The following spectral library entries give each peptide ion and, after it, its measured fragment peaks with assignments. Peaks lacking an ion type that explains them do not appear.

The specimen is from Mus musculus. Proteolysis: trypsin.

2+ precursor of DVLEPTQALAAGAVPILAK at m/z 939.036
710.935: 100 (y15(2+))
541.379: 44 (y5)
967.503: 26 (b9)
1023.653: 19 (y11)
910.562: 17 (y10)
711.474: 15 (y7)
831.988: 14 (y17(2+))
839.520: 13 (y9)
1222.753: 11 (y13)
640.450: 10 (y6)
855.434: 9 (b8 13C)
775.460: 9 (y16(2+))
854.432: 9 (b8)
1038.538: 8 (b10)
768.505: 8 (y8)
1094.691: 6 (y12)
Confidence: almost certain

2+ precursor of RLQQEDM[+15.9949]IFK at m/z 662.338
630.841: 100 (p-CH4SO(2+) 13C)
630.338: 89 (p-CH4SO(2+))
917.417: 62 (b7)
770.377: 46 (b6)
1030.497: 37 (b8)
1002.500: 21 (a8)
752.368: 21 (b6-H2O)
554.300: 20 (y4)
398.249: 20 (b3)
653.826: 14 (p-NH3(2+))
1036.480: 12 (y8-H2O)
Confidence: almost certain